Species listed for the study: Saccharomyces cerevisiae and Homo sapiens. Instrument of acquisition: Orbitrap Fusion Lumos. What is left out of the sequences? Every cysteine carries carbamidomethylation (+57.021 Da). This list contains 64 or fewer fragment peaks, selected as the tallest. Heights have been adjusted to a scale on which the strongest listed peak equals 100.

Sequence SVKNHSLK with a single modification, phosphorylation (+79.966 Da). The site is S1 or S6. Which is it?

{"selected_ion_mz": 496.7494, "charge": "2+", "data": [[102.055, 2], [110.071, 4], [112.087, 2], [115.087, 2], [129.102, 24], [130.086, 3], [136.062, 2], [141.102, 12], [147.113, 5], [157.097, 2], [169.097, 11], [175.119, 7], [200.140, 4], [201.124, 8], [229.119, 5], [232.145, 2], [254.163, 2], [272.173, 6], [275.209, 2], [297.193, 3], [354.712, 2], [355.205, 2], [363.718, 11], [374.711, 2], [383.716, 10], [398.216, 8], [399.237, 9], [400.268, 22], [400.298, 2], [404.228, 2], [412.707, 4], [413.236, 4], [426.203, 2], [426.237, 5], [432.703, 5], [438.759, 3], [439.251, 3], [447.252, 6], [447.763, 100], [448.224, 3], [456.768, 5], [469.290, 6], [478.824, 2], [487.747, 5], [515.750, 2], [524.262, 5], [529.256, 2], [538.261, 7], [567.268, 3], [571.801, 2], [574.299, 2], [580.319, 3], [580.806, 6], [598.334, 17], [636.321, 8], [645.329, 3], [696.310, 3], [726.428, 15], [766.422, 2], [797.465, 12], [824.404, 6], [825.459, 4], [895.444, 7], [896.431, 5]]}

Checked against y_6^2+ at 363.718, y_5 at 598.334 and y_6 at 726.428: S1 fits, no fit for S6. The modification is on S1: S[Phospho]VKNHSLK.

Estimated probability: 99%
Identified fragments: 110.07 = imm. H | 129.10 = y_1-H2O | 130.09 = y_1-NH3 | 147.11 = y_1 | 169.10 = b_2-H3PO4 | 201.12 = SL internal | 297.19 = b_3-H3PO4 | 354.71 = y_6-H2O^2+ | 355.21 = y_6-NH3^2+ | 363.72 = y_6^2+ | 374.71 = b_7-H3PO4^2+ | 447.76 = prec-H3PO4^2+ | 487.75 = prec-H2O^2+ | 580.32 = y_5-H2O | 598.33 = y_5 | 726.43 = y_6